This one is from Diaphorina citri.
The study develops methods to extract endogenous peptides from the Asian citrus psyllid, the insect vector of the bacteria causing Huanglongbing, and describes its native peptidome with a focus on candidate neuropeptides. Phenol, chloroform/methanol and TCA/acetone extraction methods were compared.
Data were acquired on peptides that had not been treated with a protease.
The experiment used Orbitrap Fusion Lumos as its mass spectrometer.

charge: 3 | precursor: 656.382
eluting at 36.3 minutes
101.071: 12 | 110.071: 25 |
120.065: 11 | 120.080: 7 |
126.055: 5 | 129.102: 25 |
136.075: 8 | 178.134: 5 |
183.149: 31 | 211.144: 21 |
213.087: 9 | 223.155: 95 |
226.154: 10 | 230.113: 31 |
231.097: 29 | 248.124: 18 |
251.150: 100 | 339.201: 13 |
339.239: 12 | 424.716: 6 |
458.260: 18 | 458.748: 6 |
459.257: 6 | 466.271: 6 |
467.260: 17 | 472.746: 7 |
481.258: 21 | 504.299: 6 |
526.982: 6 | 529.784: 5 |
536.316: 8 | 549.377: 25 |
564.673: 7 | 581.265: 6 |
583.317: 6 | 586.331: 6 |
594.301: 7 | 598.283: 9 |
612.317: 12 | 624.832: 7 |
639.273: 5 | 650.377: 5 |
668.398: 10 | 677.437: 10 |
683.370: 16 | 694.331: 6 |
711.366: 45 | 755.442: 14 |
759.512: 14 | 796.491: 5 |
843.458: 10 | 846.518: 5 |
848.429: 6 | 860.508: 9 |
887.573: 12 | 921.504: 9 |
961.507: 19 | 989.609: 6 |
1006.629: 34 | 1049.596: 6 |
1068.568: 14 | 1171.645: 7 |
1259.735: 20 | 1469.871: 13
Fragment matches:
m/z 251.150: b2+
m/z 223.155: a2+
m/z 711.366: int PKENEL
m/z 1006.629: y9+
m/z 230.113: y2-H2O+
m/z 183.149: int IP-CO
m/z 231.097: y2-NH3+
m/z 110.071: immonium H
m/z 549.377: int PIKPI
m/z 211.144: int IP
m/z 481.258: b8++
m/z 961.507: b8+
m/z 248.124: y2+
m/z 458.260: y4+
m/z 755.442: b13++
m/z 339.201: int PIQ
m/z 101.071: immonium Q
m/z 339.239: int IPK
m/z 120.065: y1+
m/z 226.154: int PK
m/z 668.398: y6+
m/z 598.283: int PKENE
m/z 860.508: b15++
m/z 472.746: b8-NH3++
m/z 1171.645: b10+
m/z 424.716: b7++
m/z 848.429: b7+
m/z 989.609: y9-NH3+
m/z 586.331: b10++
m/z 529.784: b9++
m/z 796.491: y7+
m/z 650.377: b11++
Best match: HIPKENELPIKPIPIQT
Certainty: very high
Competing matches: none found
Intensity explained: 69%
Cleavages seen: 9 of 16
Source protein: Uncharacterized protein LOC103510411 isoform X1 (LOC103510411, A0A1S4ED84)
Taxon: Diaphorina citri
Neutral mass: 1966.124 Da